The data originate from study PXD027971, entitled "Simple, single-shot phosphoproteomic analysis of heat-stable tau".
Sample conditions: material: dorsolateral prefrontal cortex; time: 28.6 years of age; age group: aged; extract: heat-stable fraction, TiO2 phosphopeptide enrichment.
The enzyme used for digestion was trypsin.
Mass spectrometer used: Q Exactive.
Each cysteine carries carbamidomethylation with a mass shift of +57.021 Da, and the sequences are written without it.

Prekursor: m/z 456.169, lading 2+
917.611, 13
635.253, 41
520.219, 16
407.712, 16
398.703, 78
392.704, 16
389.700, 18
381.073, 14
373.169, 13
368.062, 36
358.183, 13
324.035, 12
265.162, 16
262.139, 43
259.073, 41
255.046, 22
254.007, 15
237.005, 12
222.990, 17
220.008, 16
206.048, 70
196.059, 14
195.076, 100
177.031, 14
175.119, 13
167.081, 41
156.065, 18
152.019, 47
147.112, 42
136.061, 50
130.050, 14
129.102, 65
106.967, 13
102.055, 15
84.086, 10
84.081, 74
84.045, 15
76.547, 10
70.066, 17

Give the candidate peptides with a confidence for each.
{"EM(+15.99)DEEDK": "99%"}

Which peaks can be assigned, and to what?
E-H2O immonium (84.045), K-NH3 immonium (84.081), a1 (102.055), y1-H2O (129.102), y1 (147.112), b2-H2O (259.073), y2 (262.139), y3-H2O (373.169), y4 (520.219), y5 (635.253)